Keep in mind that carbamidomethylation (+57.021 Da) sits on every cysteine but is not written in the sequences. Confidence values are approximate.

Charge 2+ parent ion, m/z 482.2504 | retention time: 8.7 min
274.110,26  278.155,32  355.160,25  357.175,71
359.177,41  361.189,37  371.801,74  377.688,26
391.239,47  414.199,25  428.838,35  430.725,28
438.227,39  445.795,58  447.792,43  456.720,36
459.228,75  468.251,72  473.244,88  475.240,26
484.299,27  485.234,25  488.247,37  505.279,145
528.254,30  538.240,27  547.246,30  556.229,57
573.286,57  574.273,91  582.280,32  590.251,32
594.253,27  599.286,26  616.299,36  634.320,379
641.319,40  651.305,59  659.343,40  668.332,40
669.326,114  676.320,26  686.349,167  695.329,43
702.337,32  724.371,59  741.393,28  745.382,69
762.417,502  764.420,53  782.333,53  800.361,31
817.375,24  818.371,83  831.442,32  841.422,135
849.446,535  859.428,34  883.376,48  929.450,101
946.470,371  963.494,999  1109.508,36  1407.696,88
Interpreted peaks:
963.494	precursor
849.446	y7
762.417	y6
634.320	y5
686.349	b6
505.279	y4
669.326	b6-NH3
473.244	precursor-H2O^2
459.228	b4
357.175	int. ENL
745.382	y6-NH3
556.229	b5-NH3
391.239	y3
359.177	int. NLM
668.332	b6-H2O
488.247	y4-NH3
278.155	y2
831.442	y7-H2O
800.361	b7-NH3
817.375	b7
Putative peptide: NSKENLMK
Est. probability: 99%
Mods: none
Precursor error: +0.8 ppm
Bond coverage: 7 of 7
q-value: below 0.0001
Measured neutral mass: 962.486 Da
Order not fixed by the main ion series: none

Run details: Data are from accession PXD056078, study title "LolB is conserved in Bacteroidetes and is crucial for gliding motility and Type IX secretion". The sample was prepared from Flavobacterium johnsoniae. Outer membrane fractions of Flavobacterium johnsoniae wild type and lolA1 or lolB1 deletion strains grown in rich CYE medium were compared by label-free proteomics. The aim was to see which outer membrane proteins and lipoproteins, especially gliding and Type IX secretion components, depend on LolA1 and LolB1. Enzymatic digestion was performed using trypsin. The experiment used timsTOF Pro as its mass spectrometer.